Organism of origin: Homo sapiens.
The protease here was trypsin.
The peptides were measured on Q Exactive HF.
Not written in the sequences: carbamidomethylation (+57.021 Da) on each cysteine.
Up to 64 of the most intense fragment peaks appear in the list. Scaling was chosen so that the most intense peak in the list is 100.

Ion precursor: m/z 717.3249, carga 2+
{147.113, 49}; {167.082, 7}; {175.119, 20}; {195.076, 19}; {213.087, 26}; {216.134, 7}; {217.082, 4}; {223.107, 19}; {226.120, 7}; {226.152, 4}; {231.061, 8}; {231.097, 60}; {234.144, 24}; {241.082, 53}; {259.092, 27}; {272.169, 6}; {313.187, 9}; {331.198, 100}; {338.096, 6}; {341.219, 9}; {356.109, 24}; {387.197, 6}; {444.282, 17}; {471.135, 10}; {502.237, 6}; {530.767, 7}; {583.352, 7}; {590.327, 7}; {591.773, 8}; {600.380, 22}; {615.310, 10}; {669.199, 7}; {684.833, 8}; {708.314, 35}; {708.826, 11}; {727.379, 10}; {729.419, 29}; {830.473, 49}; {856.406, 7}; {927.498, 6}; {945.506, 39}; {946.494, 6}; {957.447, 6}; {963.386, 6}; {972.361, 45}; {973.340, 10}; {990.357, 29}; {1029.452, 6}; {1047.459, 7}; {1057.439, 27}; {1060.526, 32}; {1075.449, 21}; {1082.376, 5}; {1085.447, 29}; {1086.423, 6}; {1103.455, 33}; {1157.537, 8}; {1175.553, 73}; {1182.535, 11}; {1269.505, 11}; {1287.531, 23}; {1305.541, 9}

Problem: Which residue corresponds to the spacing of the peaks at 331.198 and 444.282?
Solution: The interval measures 113.084 and matches leucine or isoleucine (L/I), residue mass 113.084.

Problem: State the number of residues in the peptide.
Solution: A total of 12 residues.

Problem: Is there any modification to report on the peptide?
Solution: No modification to report.

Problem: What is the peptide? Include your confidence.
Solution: EEDDDTERLPSK
Confidence: secure, 99%
Alternative assignments: none

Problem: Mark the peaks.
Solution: y1 147.113 | y2-18 216.134 | internal DT 217.082 | internal DD 231.061 | a2 231.097 | y2 234.144 | b2-18 241.082 | b2 259.092 | y3-18 313.187 | y3 331.198 | b3-18 356.109 | internal TER 387.197 | y4 444.282 | b4-18 471.135 | y9^2+ 530.767 | y5-17 583.352 | y5 600.380 | prec-18^2+ 708.314 | y6 729.419 | y7 830.473 | y8 945.506 | b8-18 972.361 | b8-17 973.340 | b8 990.357 | y9 1060.526 | a9 1075.449 | b9-18 1085.447 | b9-17 1086.423 | b9 1103.455 | y10-18 1157.537 | y10 1175.553 | b11 1287.531

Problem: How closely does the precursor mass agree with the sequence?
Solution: Compared with the calculated m/z (717.3232), the error amounts to +2.4 ppm.

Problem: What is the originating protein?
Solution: Protein canopy homolog 4 (CNPY4, Q8N129), residues 26 to 37.

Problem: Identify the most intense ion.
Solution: At m/z 331.198: y3, corresponding to the last 3 residues (PSK), charge 1+.

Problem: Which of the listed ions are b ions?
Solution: b2, b8, b9 and b11.